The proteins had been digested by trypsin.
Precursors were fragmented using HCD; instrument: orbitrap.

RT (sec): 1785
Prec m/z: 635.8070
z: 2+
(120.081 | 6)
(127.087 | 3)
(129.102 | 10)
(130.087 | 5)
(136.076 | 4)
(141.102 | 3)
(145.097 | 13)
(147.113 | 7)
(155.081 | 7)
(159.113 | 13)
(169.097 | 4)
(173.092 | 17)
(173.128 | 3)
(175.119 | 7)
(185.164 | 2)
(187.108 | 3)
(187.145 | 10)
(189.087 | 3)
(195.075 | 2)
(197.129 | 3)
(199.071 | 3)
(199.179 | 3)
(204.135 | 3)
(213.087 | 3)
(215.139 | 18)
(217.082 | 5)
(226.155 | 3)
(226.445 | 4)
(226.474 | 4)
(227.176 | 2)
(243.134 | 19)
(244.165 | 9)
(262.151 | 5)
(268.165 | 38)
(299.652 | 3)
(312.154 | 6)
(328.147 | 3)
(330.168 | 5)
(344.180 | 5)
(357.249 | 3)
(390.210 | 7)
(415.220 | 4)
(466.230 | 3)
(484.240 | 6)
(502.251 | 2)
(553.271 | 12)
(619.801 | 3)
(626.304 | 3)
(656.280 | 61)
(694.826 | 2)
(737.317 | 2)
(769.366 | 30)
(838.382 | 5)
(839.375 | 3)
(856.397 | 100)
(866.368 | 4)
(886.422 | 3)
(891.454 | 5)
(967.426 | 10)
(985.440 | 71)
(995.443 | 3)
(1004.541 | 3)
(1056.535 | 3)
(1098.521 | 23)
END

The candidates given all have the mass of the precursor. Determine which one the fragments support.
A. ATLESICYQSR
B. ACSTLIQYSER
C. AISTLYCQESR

A

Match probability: 0.99
Fragment ions: 136.08 (immonium Y) | 145.10 (a2) | 155.08 (b2-H2O) | 173.09 (b2) | 175.12 (y1) | 187.15 (int TL-CO) | 189.09 (int ES-CO) | 197.13 (int TL-H2O) | 199.07 (int ES-H2O) | 215.14 (int TL) | 217.08 (int ES) | 243.13 (int LE) | 262.15 (y2) | 268.17 (b3-H2O) | 312.15 (int LES-H2O) | 330.17 (int LES) | 344.18 (int TLE) | 390.21 (y3) | 415.22 (b4) | 484.24 (b5-H2O) | 502.25 (b5) | 553.27 (y4) | 656.28 (y5) | 769.37 (y6) | 838.38 (y7-H2O) | 839.38 (y7-NH3) | 856.40 (y7) | 967.43 (y8-H2O) | 985.44 (y8) | 1098.52 (y9)